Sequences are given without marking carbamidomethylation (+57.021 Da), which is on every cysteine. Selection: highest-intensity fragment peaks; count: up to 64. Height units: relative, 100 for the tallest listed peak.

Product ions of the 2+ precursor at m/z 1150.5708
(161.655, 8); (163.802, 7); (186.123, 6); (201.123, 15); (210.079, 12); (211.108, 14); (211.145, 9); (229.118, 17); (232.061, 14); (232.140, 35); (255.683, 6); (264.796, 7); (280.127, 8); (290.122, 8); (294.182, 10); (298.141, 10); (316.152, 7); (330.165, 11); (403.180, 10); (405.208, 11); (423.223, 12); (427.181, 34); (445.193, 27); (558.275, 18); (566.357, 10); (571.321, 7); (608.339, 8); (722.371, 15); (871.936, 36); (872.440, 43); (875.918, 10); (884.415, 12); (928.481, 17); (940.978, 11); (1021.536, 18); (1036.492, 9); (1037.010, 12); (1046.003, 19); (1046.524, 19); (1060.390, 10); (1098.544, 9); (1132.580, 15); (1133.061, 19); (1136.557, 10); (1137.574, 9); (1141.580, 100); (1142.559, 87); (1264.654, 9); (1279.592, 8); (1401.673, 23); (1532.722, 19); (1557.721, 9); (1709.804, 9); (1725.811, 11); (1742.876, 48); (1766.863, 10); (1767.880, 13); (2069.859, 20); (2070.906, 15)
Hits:
* [+42.0106]-SVSELPIMHQDWLNGKEFK, 85%
Mods: acetylation on the N-terminus
Elemental formula: C104H158N26O31S
Calculated mass: 2299.1307 Da
Mass error: -1.6 ppm
Share of listed intensity explained: 56%
Bonds covered: 13 of 18
Residues the ladder does not order: S1-V2, P6-I7, W12-L13, G15-K16, F18-K19
Labelled peaks:
- internal GK, 186.123
- a2, 201.123
- b2-H2O, 211.108
- internal LP, 211.145
- b2, 229.118
- y2, 294.182
- b3-H2O, 298.141
- b3, 316.152
- internal SEL, 330.165
- y3-H2O, 405.208
- y3, 423.223
- b4-H2O, 427.181
- b4, 445.193
- b5, 558.275
- y5, 608.339
- y6, 722.371
- y14++, 871.936
- y14++ isotope, 872.440
- y15++, 928.481
- y8, 1021.536
- y9, 1136.557
- parent-H2O++, 1141.580
- y10, 1264.654
- b11, 1279.592
- y11, 1401.673
- y12, 1532.722
- y14-NH3, 1725.811
- y14, 1742.876

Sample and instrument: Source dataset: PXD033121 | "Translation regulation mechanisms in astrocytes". Species: Mus musculus. Digestion of the proteins employed trypsin. Which instrument and fragmentation? Q Exactive HF and HCD.